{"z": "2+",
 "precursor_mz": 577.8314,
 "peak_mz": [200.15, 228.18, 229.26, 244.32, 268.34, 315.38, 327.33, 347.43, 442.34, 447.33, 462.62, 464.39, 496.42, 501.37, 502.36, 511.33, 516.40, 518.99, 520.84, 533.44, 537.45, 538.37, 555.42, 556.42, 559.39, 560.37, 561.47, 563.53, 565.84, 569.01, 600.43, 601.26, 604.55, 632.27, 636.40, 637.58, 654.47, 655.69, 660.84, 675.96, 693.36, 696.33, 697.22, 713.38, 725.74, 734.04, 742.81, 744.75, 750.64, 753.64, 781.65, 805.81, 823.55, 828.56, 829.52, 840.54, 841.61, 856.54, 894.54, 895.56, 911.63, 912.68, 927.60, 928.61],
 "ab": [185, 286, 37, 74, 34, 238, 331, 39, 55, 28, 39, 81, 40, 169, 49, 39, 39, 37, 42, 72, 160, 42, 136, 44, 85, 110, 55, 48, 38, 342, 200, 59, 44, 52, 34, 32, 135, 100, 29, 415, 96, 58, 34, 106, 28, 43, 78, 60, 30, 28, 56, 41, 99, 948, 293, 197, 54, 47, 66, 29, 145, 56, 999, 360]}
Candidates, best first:
1) NLVDIVWAPK 0.99
PTMs: none
Calculated mass: 1153.6495 Da
Order not fixed by the main ion series: P9-K10
Labelled peaks: 200.15 -> a2, 228.18 -> b2, 244.32 -> y2, 315.38 -> y3, 327.33 -> b3, 442.34 -> b4, 464.39 -> y8 2+, 501.37 -> y4, 502.36 -> y4 M+1, 520.84 -> y9 2+, 537.45 -> b5-H2O, 555.42 -> b5, 556.42 -> b5 M+1, 569.01 -> precursor-H2O 2+, 600.43 -> y5, 601.26 -> y5 M+1, 636.40 -> b6-H2O, 654.47 -> b6, 713.38 -> y6, 823.55 -> b7-NH3, 828.56 -> y7, 829.52 -> y7 M+1, 840.54 -> b7, 841.61 -> b7 M+1, 894.54 -> b8-NH3, 895.56 -> b8-NH3 M+1, 911.63 -> b8, 912.68 -> b8 M+1, 927.60 -> y8, 928.61 -> y8 M+1

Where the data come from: The study's record names Bathymodiolus thermophilus and Bathymodiolus azoricus. Sample details: material: gill tissue. Cleaved with trypsin. Low-resolution MS/MS; allow 0.5 m/z on fragment masses.